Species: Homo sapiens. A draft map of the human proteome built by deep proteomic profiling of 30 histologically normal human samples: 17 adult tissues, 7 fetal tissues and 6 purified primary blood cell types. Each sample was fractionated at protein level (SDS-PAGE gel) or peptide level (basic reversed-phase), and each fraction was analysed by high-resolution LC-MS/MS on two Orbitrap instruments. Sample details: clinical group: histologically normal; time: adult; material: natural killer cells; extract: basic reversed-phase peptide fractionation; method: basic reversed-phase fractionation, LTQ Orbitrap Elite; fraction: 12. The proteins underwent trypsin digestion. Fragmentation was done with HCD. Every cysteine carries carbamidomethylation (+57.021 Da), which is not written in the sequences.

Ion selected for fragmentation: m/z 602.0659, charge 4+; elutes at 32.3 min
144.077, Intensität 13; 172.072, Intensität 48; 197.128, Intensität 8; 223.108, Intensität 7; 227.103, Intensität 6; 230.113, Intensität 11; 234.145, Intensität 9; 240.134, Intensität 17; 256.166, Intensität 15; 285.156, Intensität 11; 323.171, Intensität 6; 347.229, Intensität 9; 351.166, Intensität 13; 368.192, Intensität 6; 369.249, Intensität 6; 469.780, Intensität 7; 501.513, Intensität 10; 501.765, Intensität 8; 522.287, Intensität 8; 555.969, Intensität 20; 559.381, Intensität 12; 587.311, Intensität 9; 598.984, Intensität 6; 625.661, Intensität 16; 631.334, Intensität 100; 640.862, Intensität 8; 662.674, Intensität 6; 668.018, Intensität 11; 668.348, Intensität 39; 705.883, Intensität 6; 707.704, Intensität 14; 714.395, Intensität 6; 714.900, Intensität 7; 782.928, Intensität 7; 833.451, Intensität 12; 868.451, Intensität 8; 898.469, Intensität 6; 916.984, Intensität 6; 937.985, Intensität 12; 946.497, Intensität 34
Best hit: [Carbamyl]-QLTQPETHFGREPAAAISRPR (90%)
Theoretical neutral mass: 2404.2360 Da; Bonds covered: 9 of 20; Protein: Drebrin-like protein (DBNL, Q9UJU6); Protein positions: 289-309; Species: Homo sapiens; Order taken from the database: T3-Q4, G10-E12, P13-R21
Annotation: 469.780 y9++ | 640.862 y12++ | 714.395 y13++ | 782.928 y14++ | 522.287 y14+++ | 833.451 y15++ | 555.969 y15+++ | 598.984 y16+++ | 946.497 y17++ | 631.334 y17+++ | 707.704 y19+++ | 172.072 b1 | 285.156 b2 | 705.883 y13-NH3++ | 937.985 y17-NH3++ | 368.192 b3-H2O | 144.077 a1 | 227.103 internal PE | 230.113 internal TQ | 240.134 internal PAA | 256.166 internal AAI | 714.900 y13++ isotope